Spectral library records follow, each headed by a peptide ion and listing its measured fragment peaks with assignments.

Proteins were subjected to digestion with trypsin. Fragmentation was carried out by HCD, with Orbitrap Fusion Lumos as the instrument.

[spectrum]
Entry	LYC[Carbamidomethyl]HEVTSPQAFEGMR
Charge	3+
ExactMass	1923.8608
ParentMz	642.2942
115.087 177
120.081 424 Imm-F
129.103 656
133.043 136 Imm-C(cam)
136.076 790 Imm-Y
143.082 117
143.118 144
147.113 172
157.134 109
169.134 130
171.113 110
173.129 132
175.120 217 y1
181.098 102
185.165 161
187.108 107
187.145 194
191.119 97
197.129 236
199.181 166
200.104 91
201.124 709
203.103 191
215.140 140
226.083 173
226.119 247
227.176 109
228.135 133
229.119 317
231.098 301
242.151 123
244.094 181
249.161 131 a2
251.122 110
302.172 512
309.121 105
327.131 271
345.142 107
353.694 297
363.180 112 y3
390.211 145
394.210 187
409.210 224
412.221 147
426.273 161
440.216 193
450.215 102
459.712 90 y8-NH3++
468.226 271 y8++
492.225 93 y4
503.295 150
533.306 97
568.284 96
568.776 270
573.341 109
578.273 142
596.307 133
610.783 125
626.288 332
632.338 119
639.294 236 y5
661.344 157
669.016 269
675.822 604
706.379 713
710.331 331 y6
725.344 277
729.354 91
732.364 1000
750.045 144
753.394 98
774.402 92
777.416 117
788.905 192
789.407 280
790.409 395
802.358 106 b6
816.387 108
836.380 217
838.391 142 y7
839.424 224
852.434 191
853.401 130
871.364 281
891.458 180
907.417 136
912.480 293
935.444 118 y8
939.459 196
948.480 116
950.440 255
970.432 92
972.427 128 b8-H2O
990.438 92 b8
1003.019 220
1035.478 95
1048.526 113
1052.544 171
1134.555 141
1135.559 219
Certainty: 99%